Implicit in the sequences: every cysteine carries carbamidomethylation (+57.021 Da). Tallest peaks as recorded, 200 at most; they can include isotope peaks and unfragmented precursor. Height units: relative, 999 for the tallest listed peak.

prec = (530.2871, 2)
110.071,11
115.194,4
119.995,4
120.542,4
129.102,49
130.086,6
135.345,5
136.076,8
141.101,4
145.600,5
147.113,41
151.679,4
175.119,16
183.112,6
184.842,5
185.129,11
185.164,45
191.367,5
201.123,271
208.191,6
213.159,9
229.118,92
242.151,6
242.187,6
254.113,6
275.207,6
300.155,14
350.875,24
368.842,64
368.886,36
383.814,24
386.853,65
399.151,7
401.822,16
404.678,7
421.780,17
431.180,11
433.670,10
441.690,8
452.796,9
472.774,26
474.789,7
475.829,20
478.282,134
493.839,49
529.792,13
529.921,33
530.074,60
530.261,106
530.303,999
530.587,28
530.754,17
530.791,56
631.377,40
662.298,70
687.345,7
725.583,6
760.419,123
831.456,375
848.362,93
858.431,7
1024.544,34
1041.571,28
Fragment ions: 831.46 is y7 | 201.12 is a2 | 760.42 is y6 | 229.12 is b2 | 129.10 is y1-H2O | 147.11 is y1 | 631.38 is y5 | 472.77 is y8++ | 300.16 is b3 | 185.13 is internal LA | 130.09 is y1-NH3 | 242.19 is internal LK | 275.21 is y2
Assignment: DLAEENLKK, 99%
Precursor mass error: -1.1 ppm
Source protein: Inositol 1,4,5-triphosphate receptor associated 2 (IRAG2, Q12912)
Measured neutral mass: 1058.560 Da

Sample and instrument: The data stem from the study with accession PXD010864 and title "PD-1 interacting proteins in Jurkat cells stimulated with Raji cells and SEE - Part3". The sample originates from Homo sapiens. Sample details: strain: Jurkat T cells with Raji B cells; material: cell lysate; extract: Strep-Tactin affinity purification of PD-1 complexes. Protease used: trypsin. Spectra were acquired on Orbitrap Fusion Lumos. These are deconvoluted peaks, so an ion of higher charge, the precursor included, can appear at its 1+ m/z.